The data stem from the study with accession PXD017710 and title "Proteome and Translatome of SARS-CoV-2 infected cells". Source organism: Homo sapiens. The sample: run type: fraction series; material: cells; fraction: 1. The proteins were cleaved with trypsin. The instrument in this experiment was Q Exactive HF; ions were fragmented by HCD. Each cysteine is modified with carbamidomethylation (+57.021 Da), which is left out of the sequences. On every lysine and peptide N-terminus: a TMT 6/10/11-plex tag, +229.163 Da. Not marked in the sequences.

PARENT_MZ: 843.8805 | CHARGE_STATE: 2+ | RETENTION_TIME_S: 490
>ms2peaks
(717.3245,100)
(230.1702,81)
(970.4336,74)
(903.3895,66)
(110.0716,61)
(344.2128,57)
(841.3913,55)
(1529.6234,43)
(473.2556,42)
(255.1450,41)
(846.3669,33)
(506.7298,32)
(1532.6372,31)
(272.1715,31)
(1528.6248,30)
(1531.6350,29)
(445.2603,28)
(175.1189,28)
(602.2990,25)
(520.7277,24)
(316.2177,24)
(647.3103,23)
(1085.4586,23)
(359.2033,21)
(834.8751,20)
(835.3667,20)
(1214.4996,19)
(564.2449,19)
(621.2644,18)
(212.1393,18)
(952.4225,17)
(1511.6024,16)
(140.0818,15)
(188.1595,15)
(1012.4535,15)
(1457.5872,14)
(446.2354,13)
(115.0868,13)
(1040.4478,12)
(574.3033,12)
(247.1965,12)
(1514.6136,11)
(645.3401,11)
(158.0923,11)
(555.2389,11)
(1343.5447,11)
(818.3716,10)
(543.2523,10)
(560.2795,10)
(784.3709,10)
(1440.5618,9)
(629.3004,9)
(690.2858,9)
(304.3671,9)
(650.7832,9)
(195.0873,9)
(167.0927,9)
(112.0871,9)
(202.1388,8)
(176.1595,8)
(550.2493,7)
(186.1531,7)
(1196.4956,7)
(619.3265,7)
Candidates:
1. NEEDEGHSNSSPR	0.99
PTMs: only the fixed ones
Matched intensity: 75%
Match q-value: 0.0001
Source protein: Heterogeneous nuclear ribonucleoprotein D0 (HNRNPD, Q14103)
Protein positions: 73-85
Precursor neutral mass: 1685.746 Da
Order taken from the database: none
Assigned peaks:
| m/z | ion |
|---|---|
| 717.3245 | b4 |
| 230.1702 | intact tag |
| 970.4336 | y9 |
| 903.3895 | b6 |
| 110.0716 | imm(H) |
| 344.2128 | b1 |
| 841.3913 | y8 |
| 473.2556 | b2 |
| 255.1450 | y2-NH3 |
| 846.3669 | b5 |
| 272.1715 | y2 |
| 445.2603 | a2 |
| 175.1189 | y1 |
| 602.2990 | b3 |
| 520.7277 | b7++ |
| 316.2177 | a1 |
| 647.3103 | y6 |
| 1085.4586 | y10 |
| 359.2033 | y3 |
| 834.8751 | precursor-H2O++ |
| 835.3667 | precursor-NH3++ |
| 1214.4996 | y11 |
| 564.2449 | b8++ |
| 621.2644 | b9++ |
| 952.4225 | y9-H2O |
| 1012.4535 | a7 |
| 446.2354 | y4 |
| 1040.4478 | b7 |
| 574.3033 | a3 |
| 158.0923 | y1-NH3 |
| 555.2389 | b8-H2O++ |
| 1343.5447 | y12 |
| 818.3716 | a5 |
| 543.2523 | y5-NH3 |
| 560.2795 | y5 |
| 784.3709 | y7 |
| 629.3004 | y6-H2O |
| 195.0873 | int(GH) |
| 167.0927 | int(GH-CO) |
| 112.0871 | imm(R-NH3) |
| 1196.4956 | y11-H2O |